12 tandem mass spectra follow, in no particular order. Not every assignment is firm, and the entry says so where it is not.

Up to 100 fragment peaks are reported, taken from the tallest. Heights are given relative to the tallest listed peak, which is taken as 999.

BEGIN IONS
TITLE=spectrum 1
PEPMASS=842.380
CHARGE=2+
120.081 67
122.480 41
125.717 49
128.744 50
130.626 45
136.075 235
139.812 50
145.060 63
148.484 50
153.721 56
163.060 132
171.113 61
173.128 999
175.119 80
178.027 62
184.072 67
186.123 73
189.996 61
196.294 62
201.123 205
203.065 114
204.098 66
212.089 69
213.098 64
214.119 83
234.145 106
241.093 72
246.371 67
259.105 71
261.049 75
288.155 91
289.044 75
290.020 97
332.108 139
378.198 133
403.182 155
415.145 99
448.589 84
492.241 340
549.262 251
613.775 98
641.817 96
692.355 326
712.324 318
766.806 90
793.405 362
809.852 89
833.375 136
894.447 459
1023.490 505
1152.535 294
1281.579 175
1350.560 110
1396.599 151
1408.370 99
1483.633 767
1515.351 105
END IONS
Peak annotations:
234.145	y2 +SK
378.198	y4 +GS
492.241	y5 +N
692.355	y7 +SL
793.405	y8 +T
894.447	y9 +T
1023.490	y10 +E
1152.535	y11 +E
1281.579	y12 +E
1396.599	y13 +D
1483.633	y14 +S
201.123	b2 +TV
288.155	b3 +S
403.182	b4 +D
173.128	a2
833.375	prec-H2O^2+
145.060	GS internal
203.065	SD internal
241.093	NGS-H2O internal
259.105	NGS internal
332.108	SDE internal
Best candidate: TVSDEEETTSLNGSSK
Reliability: 99%
Elemental formula: C66H110N18O33; Theoretical neutral mass: 1682.7483 Da; Bonds covered: 11 of 15; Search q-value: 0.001

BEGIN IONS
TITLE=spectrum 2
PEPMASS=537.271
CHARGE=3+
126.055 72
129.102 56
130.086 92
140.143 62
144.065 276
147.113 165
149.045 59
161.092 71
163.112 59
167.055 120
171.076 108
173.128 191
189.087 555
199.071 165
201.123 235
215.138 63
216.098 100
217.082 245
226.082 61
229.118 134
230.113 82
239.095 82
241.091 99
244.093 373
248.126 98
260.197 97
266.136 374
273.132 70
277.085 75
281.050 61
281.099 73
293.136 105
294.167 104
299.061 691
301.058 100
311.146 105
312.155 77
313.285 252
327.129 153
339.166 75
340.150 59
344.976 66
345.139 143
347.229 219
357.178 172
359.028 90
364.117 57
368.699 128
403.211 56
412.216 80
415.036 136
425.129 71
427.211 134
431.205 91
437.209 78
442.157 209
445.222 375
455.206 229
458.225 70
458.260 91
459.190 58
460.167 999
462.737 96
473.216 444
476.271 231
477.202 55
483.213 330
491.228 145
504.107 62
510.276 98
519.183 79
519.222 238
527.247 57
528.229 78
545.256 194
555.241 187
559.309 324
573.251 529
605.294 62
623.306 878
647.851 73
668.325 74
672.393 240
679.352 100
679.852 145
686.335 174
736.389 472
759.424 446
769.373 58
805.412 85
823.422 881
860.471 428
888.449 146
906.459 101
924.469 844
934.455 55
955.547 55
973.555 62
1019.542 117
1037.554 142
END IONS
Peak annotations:
147.113	y1 +K
260.197	y2 +L
347.229	y3 +S
476.271	y4 +E
623.306	y5 +M(ox)
312.155	y5^2+
736.389	y6 +L
368.699	y6^2+
823.422	y7 +S
412.216	y7^2+
924.469	y8 +T
462.737	y8^2+
1037.554	y9 +L
217.082	b2 +DT
345.139	b3 +Q
460.167	b4 +D
573.251	b5 +I
686.335	b6 +L
129.102	y1-H2O
130.086	y1-NH3
458.260	y4-H2O
559.309	y5-CH4SO
605.294	y5-H2O
672.393	y6-CH4SO
759.424	y7-CH4SO
805.412	y7-H2O
403.211	y7-H2O^2+
860.471	y8-CH4SO
906.459	y8-H2O
973.555	y9-CH4SO
1019.542	y9-H2O
510.276	y9-H2O^2+
199.071	b2-H2O
327.129	b3-H2O
442.157	b4-H2O
555.241	b5-H2O
668.325	b6-H2O
769.373	b7-H2O
189.087	a2
545.256	a5
173.128	SL-CO internal
201.123	SL internal
215.138	LT internal
216.098	QD-CO internal
229.118	DI internal
230.113	TQ internal
244.093	QD internal
277.085	M(ox)E internal
357.178	QDI internal
364.117	M(ox)ES internal
458.225	TQDI internal
477.202	SLM(ox)E internal
Best candidate: DTQDILTSLM(ox)ESLK
Reliability: 99%
Elemental formula: C67H116N16O27S; Theoretical neutral mass: 1608.7917 Da; Bonds covered: 12 of 13; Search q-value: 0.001

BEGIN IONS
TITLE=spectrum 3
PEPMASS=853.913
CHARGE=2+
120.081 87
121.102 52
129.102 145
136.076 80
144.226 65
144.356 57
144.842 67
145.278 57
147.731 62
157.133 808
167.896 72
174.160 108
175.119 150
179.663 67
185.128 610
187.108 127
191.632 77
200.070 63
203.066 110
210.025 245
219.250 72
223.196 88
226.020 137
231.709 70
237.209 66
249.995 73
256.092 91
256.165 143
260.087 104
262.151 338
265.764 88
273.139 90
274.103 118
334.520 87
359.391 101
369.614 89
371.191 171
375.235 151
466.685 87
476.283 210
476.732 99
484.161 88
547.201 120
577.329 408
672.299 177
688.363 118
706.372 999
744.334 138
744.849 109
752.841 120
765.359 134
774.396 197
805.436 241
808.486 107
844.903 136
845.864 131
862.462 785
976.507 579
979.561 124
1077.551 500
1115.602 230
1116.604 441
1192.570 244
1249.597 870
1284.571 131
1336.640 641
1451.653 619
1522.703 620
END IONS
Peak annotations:
175.119	y1 +R
262.151	y2 +S
375.235	y3 +I
476.283	y4 +T
577.329	y5 +T
706.372	y6 +E
805.436	y7 +V
862.462	y8 +G
976.507	y9 +N
1077.551	y10 +T
1192.570	y11 +D
1249.597	y12 +G
1336.640	y13 +S
1451.653	y14 +D
1522.703	y15 +A
185.128	b2 +AI
256.165	b3 +A
371.191	b4 +D
688.363	y6-H2O
752.841	y15-H2O^2+
157.133	a2
844.903	prec-H2O^2+
203.066	DS internal
256.092	ADS-H2O internal
260.087	DSG internal
274.103	ADS internal
Best candidate: AIADSGDTNGVETTISR
Reliability: 99%
Elemental formula: C68H115N21O30; Theoretical neutral mass: 1705.8119 Da; Bonds covered: 15 of 16; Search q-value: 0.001

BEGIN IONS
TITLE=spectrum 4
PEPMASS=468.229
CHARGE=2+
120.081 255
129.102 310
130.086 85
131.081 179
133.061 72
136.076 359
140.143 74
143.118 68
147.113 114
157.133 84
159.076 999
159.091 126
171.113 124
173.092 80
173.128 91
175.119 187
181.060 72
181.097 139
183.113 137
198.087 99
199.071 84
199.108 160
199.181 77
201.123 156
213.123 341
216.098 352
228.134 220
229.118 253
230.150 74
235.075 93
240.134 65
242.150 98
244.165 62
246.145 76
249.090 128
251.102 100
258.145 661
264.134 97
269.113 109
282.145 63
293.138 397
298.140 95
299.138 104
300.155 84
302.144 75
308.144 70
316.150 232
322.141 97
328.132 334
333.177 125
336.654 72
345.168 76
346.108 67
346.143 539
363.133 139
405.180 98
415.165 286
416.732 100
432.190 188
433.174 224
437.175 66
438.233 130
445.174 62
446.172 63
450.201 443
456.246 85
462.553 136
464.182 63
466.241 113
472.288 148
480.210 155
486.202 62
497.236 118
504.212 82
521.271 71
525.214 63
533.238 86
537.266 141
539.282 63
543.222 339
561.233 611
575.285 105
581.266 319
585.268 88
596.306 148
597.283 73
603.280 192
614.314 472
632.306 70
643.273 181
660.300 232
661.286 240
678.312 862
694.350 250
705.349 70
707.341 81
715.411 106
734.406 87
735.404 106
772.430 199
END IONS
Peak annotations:
246.145	y2 +QV
333.177	y3 +S
480.210	y4 +M(ox)
678.312	y6 +PT
159.076	b2 +TG
258.145	b3 +V
456.246	b5 +PT
603.280	b6 +M(ox)
228.134	y2-H2O
229.118	y2-NH3
316.150	y3-NH3
614.314	y6-CH4SO
660.300	y6-H2O
661.286	y6-NH3
240.134	b3-H2O
438.233	b5-H2O
539.282	b6-CH4SO
585.268	b6-H2O
131.081	a2
230.150	a3
575.285	a6
328.132	PTM(ox)-H2O internal
346.143	PTM(ox) internal
363.133	M(ox)SQ internal
433.174	PTM(ox)S internal
464.182	TM(ox)SQ internal
561.233	PTM(ox)SQ internal
Best candidate: TGVPTM(ox)SQV
Reliability: 99%
Elemental formula: C38H66N10O15S; Theoretical neutral mass: 934.4430 Da; Bonds covered: 5 of 8; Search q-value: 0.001

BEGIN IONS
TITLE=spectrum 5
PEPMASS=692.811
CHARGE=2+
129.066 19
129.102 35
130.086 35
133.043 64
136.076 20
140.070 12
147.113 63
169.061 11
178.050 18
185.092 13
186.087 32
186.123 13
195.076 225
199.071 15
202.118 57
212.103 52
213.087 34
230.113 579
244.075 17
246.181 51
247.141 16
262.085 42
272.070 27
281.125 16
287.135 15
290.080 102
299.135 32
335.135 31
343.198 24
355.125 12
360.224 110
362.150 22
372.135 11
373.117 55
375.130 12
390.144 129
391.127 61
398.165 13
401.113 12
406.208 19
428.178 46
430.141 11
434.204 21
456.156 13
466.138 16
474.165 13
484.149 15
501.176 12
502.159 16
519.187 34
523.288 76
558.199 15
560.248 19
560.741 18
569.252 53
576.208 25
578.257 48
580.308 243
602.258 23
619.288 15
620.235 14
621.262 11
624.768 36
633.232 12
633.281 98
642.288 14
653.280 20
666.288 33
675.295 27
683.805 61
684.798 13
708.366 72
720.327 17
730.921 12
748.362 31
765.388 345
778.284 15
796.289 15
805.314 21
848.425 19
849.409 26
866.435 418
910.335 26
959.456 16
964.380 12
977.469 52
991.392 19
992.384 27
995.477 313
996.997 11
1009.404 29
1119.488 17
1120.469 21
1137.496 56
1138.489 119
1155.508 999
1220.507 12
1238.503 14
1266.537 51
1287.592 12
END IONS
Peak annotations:
147.113	y1 +K
246.181	y2 +V
360.224	y3 +N
523.288	y4 +Y
580.308	y5 +G
708.366	y6 +Q
765.388	y7 +G
866.435	y8 +T
995.477	y9 +E
1155.508	y10 +C(cam)
578.257	y10^2+
642.288	y11^2+ +Q
230.113	b2 +TQ
390.144	b3 +C(cam)
519.187	b4 +E
620.235	b5 +T
805.314	b7 +GQ
1238.503	b11
129.102	y1-H2O
130.086	y1-NH3
343.198	y3-NH3
748.362	y7-NH3
848.425	y8-H2O
849.409	y8-NH3
977.469	y9-H2O
1137.496	y10-H2O
1138.489	y10-NH3
569.252	y10-H2O^2+
1266.537	y11-NH3
633.281	y11-H2O^2+
212.103	b2-H2O
213.087	b2-NH3
372.135	b3-H2O
373.117	b3-NH3
501.176	b4-H2O
502.159	b4-NH3
1220.507	b11-H2O
202.118	a2
362.150	a3
683.805	prec-H2O^2+
186.087	GQ internal
262.085	C(cam)E-CO internal
272.070	C(cam)E-H2O internal
287.135	TGQ internal
290.080	C(cam)E internal
335.135	GYN internal
391.127	C(cam)ET internal
434.204	GYNV internal
133.043	Imm-C(cam)
136.076	Imm-Y
Best candidate: TQC(cam)ETGQGYNVK
Reliability: 99%
Elemental formula: C56H89N17O22S; Theoretical neutral mass: 1383.6089 Da; Bonds covered: 11 of 11; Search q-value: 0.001

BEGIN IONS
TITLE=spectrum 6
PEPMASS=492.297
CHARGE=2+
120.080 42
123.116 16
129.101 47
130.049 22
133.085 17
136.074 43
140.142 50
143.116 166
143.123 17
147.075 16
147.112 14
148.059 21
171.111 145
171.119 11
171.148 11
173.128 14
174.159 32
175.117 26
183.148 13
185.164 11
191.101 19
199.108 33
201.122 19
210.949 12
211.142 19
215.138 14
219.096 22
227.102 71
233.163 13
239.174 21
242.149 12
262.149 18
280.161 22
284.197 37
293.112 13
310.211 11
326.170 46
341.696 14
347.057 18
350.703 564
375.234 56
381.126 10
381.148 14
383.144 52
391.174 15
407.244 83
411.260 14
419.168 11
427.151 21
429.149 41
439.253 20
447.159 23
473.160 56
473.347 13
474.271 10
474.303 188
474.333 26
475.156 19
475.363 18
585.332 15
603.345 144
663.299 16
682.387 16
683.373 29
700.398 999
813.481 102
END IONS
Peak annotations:
175.117	y1 +R
262.149	y2 +S
375.234	y3 +L
474.303	y4 +V
603.345	y5 +E
700.398	y6 +P
350.703	y6^2+
813.481	y7 +L
407.244	y7^2+
171.111	b2 +GI
284.197	b3 +L
585.332	y5-H2O
682.387	y6-H2O
683.373	y6-NH3
341.696	y6-H2O^2+
143.116	a2
173.128	LS-CO internal
183.148	LP-CO internal
199.108	PE-CO internal
201.122	LS internal
211.142	LP internal
227.102	PE internal
326.170	PEV internal
439.253	LPEV internal
Best candidate: GILPEVLSR
Reliability: 95%
Elemental formula: C44H78N12O13; Theoretical neutral mass: 982.5811 Da; Bonds covered: 7 of 8; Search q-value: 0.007

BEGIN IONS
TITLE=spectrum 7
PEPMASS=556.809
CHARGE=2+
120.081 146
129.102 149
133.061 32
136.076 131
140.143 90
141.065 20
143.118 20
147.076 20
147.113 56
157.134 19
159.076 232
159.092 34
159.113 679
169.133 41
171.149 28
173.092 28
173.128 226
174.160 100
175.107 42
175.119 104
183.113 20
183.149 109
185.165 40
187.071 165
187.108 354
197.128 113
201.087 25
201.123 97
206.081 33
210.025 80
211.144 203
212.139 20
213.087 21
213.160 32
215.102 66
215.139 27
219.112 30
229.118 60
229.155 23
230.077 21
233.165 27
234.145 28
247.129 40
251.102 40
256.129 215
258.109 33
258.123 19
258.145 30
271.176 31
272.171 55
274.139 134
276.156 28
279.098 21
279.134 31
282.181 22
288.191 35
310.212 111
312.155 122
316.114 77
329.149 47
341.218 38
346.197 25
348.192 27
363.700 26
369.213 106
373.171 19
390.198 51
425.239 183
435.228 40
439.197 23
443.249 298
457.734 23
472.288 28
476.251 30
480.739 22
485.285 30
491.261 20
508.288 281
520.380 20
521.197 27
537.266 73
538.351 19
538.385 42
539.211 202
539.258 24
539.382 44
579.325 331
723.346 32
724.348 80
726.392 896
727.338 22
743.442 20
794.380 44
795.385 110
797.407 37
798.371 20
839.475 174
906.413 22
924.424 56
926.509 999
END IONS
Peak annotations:
175.119	y1 +R
508.288	y4 +GYI
579.325	y5 +A
726.392	y6 +F
363.700	y6^2+
839.475	y7 +I
926.509	y8 +S
187.108	b2 +SV
274.139	b3 +S
271.176	y2-NH3
491.261	y4-NH3
256.129	b3-H2O
369.213	b4-H2O
159.113	a2
173.128	SI-CO internal
183.113	SI-H2O internal
201.123	SI internal
219.112	FA internal
348.192	SIF internal
439.197	FAGY internal
120.081	Imm-F
136.076	Imm-Y
Best candidate: SVSIFAGYIR
Reliability: 95%
Elemental formula: C52H81N13O14; Theoretical neutral mass: 1111.6026 Da; Bonds covered: 6 of 9; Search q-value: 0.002

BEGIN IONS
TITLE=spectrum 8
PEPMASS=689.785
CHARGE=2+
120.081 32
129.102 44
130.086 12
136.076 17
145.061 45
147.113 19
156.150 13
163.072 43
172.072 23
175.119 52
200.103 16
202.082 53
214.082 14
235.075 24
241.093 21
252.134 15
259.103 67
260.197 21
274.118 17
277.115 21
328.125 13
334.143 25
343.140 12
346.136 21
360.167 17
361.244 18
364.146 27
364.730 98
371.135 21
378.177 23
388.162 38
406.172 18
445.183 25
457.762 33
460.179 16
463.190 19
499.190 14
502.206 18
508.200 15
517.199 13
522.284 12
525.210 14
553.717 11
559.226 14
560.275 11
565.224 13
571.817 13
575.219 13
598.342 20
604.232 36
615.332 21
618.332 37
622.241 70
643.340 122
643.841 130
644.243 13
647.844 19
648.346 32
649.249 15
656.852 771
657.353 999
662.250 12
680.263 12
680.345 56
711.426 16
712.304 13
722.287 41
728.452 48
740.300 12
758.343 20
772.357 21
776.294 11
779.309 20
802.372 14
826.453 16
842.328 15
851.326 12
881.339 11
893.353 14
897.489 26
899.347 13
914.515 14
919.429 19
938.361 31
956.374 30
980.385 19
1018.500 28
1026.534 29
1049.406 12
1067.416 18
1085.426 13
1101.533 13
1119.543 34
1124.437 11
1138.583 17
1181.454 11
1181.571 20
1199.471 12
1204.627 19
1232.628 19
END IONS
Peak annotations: -
Best candidate: no reliable match

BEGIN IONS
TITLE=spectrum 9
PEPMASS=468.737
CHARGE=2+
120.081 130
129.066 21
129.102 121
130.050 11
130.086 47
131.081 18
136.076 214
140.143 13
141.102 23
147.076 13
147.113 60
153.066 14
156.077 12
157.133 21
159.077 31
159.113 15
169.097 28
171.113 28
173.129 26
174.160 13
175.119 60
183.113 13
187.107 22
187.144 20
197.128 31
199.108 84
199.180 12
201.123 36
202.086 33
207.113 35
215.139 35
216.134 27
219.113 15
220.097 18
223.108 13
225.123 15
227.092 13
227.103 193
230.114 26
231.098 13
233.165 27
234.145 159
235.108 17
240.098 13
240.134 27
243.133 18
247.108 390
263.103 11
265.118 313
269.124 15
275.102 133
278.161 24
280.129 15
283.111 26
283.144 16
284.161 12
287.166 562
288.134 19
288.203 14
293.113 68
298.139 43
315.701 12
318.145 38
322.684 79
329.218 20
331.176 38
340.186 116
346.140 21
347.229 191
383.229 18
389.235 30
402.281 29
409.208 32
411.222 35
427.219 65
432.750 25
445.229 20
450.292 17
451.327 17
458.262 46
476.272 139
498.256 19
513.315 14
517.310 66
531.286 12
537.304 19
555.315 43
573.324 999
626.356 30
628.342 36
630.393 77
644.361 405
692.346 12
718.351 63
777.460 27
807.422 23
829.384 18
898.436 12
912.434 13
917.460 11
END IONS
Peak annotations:
147.113	y1 +K
234.145	y2 +S
347.229	y3 +L
476.272	y4 +E
573.324	y5 +P
287.166	y5^2+
644.361	y6 +A
322.684	y6^2+
807.422	y7 +Y
293.113	b2 +EY
129.102	y1-H2O
130.086	y1-NH3
216.134	y2-H2O
329.218	y3-H2O
458.262	y4-H2O
555.315	y5-H2O
278.161	y5-H2O^2+
626.356	y6-H2O
275.102	b2-H2O
346.140	b3-H2O
265.118	a2
141.102	AP-CO internal
169.097	AP internal
173.129	LS-CO internal
183.113	LS-H2O internal
199.108	PE-CO internal
201.123	LS internal
207.113	YA-CO internal
215.139	EL-CO internal
225.123	EL-H2O internal
227.103	PE internal
235.108	YA internal
243.133	EL internal
280.129	APE-H2O internal
298.139	APE internal
340.186	PEL internal
411.222	APEL internal
427.219	PELS internal
136.076	Imm-Y
Best candidate: EYAPELSK
Reliability: 99%
Elemental formula: C42H65N9O15; Theoretical neutral mass: 935.4600 Da; Bonds covered: 7 of 7; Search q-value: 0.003

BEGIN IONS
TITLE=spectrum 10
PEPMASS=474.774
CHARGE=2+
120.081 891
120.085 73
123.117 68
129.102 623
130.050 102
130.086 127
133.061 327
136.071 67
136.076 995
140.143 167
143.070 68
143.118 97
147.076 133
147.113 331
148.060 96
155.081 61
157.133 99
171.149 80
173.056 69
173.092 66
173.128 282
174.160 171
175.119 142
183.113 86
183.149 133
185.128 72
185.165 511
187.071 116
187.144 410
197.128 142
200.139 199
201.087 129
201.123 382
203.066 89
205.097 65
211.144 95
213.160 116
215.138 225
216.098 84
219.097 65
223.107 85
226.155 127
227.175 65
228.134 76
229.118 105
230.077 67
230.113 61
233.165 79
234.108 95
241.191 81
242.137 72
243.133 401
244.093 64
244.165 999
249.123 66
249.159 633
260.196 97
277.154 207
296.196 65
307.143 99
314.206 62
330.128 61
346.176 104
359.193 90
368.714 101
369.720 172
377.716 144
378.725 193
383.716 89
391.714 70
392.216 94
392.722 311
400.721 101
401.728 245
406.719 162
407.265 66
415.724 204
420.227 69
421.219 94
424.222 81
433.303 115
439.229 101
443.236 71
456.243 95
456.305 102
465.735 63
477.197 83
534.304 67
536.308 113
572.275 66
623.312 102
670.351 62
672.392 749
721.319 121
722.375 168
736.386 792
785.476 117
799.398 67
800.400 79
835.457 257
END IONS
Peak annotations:
147.113	y1 +K
244.165	y2 +P
359.193	y3 +D
672.392	y6 +SII
785.476	y7 +L
277.154	b2 +YL
129.102	y1-H2O
130.086	y1-NH3
226.155	y2-H2O
346.176	b3-H2O
249.159	a2
296.196	LSI-H2O internal
314.206	LSI internal
136.076	Imm-Y
Best candidate: YLSIIDPK
Reliability: 70%
Other contenders: something unlisted 30%

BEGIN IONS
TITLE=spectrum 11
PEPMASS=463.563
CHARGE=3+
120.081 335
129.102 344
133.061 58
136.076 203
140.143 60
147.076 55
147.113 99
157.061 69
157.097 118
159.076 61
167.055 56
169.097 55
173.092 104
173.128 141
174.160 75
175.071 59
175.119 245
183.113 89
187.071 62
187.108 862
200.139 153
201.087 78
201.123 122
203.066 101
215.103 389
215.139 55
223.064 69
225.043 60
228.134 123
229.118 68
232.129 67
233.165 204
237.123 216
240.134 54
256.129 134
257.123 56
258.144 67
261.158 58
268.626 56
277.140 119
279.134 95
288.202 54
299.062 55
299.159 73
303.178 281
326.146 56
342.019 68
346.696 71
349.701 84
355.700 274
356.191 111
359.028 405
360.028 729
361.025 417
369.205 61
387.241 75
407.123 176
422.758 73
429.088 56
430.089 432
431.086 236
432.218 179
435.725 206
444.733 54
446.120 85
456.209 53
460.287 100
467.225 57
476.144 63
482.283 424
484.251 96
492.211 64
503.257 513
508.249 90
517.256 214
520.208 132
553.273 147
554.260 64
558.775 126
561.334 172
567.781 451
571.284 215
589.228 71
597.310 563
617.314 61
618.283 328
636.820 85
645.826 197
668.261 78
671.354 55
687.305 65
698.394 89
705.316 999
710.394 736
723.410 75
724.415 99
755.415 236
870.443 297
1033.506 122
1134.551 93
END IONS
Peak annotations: -
Best candidate: no reliable match

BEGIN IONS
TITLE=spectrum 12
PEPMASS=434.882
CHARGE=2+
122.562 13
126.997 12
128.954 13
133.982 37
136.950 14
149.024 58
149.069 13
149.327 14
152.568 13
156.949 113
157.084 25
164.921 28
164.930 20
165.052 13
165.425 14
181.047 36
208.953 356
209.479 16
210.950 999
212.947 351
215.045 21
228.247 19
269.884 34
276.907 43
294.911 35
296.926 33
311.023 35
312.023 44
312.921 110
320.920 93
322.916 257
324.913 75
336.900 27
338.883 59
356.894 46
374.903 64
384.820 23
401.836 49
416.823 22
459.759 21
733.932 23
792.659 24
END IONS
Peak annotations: -
Best candidate: no reliable match

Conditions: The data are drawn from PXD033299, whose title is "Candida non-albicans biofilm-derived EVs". The biological material was derived from Lodderomyces parapsilosis CDC317. Sample details: strain: CDC 317 (ATCC MYA-4646); material: biofilm-derived extracellular vesicles; medium: RPMI 1640; time: 48 h biofilm; setting: biofilm in roller bottles, 37 °C. Digestion was done with trypsin. Which instrument? Q Exactive.